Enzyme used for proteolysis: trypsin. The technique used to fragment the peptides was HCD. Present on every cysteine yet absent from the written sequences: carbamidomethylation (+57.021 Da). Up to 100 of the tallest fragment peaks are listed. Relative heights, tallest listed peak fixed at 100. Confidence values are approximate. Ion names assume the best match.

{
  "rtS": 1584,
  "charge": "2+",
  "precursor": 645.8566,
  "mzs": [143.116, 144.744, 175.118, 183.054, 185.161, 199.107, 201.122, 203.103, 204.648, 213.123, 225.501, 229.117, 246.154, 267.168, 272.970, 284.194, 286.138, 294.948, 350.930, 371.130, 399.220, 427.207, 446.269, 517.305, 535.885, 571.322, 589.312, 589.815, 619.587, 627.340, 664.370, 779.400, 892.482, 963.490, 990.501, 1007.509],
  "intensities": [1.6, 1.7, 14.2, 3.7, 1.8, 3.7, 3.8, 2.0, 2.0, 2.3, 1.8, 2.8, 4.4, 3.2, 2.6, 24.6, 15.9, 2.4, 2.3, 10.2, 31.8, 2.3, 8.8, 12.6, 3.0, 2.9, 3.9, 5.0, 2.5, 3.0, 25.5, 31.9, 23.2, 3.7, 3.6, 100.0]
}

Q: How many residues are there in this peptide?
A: 11 residues long.

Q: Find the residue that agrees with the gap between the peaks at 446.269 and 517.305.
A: Measured gap 71.036 versus residue mass 71.037: a match to alanine (A).

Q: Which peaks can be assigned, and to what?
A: y1 +R (175.118), y2 +A (246.154), y4 +SL (446.269), y5 +A (517.305), y6 +F (664.370), y7 +D (779.400), y8 +L (892.482), y9 +D (1007.509), b2 +[+42.0106]-LK (284.194), b3 +D (399.220), b2-NH3 (267.168), int SL (201.122), int DL (229.117)

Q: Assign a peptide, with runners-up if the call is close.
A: {"[+42.0106]-LKDLDFASLAR": 0.85, "LK[+42.0106]DLDFASLAR": 0.10}
Too few site-determining ions to place the modification firmly.

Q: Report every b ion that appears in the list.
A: b2 and b3.

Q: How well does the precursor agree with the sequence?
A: The calculated m/z comes out at 645.8563, for an error of +0.5 ppm.

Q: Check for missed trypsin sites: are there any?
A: Count: 1. Location: after K2.

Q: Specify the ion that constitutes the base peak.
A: Identity of m/z 1007.509: y9 - the last 9 residues (DLDFASLAR), charge 1+.